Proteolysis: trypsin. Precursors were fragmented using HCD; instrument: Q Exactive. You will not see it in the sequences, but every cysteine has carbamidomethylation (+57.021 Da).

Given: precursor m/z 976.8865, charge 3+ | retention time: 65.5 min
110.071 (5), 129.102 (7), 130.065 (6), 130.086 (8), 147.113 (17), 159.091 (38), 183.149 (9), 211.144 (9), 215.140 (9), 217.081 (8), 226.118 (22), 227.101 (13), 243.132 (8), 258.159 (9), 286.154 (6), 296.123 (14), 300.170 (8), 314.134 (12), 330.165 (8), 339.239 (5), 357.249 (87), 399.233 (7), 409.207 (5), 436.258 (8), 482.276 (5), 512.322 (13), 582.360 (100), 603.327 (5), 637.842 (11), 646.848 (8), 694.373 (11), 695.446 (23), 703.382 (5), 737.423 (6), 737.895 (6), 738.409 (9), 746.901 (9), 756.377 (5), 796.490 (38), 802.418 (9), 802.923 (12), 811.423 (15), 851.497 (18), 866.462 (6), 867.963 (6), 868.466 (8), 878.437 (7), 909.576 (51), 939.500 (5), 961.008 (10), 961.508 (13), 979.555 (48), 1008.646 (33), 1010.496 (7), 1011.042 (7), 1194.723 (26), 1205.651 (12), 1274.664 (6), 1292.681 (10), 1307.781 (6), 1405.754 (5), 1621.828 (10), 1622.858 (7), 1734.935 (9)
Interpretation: IELRPLEQPESLSELWVLTLPQPLK
Assignment confidence: confident
Close rivals: -
Monoisotopic mass: 2927.6372 Da
Mass error: +0.2 ppm
Backbone bonds with an ion: 17 of 24
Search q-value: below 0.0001
Order not fixed by the main ion series: I1-E2, L3-R4, P5-E7, P9-E10, P21-Q22, P23-L24
Peak assignments: 129.102 -> y1-H2O | 130.086 -> y1-NH3 | 147.113 -> y1 | 159.091 -> imm. W | 183.149 -> int(PL-CO) | 211.144 -> int(PL) | 215.140 -> a2 | 217.081 -> int(ES) | 226.118 -> int(QP) | 227.101 -> int(PE) | 243.132 -> b2 | 258.159 -> int(WV-CO) | 286.154 -> int(WV) | 296.123 -> int(PES-H2O) | 300.170 -> int(LW) | 314.134 -> int(PES) | 330.165 -> int(ESL) | 339.239 -> y3-H2O | 357.249 -> y3 | 399.233 -> int(ELR) | 436.258 -> int(LPQP) | 512.322 -> b4 | 582.360 -> y5 | 603.327 -> b10^2 | 637.842 -> b11-H2O^2 | 646.848 -> b11^2 | 694.373 -> b12-H2O^2 | 695.446 -> y6 | 703.382 -> b12^2 | 737.895 -> b13-H2O^2 | 746.901 -> b13^2 | 796.490 -> y7 | 802.418 -> b14-H2O^2 | 802.923 -> b14-NH3^2 | 811.423 -> b14^2 | 851.497 -> b7 | 867.963 -> b15^2 | 868.466 -> b15^2+i | 909.576 -> y8 | 961.008 -> b16^2 | 961.508 -> b16^2+i | 979.555 -> b8 | 1008.646 -> y9 | 1194.723 -> y10 | 1205.651 -> b10 | 1274.664 -> b11-H2O | 1292.681 -> b11 | 1405.754 -> b12 | 1621.828 -> b14 | 1734.935 -> b15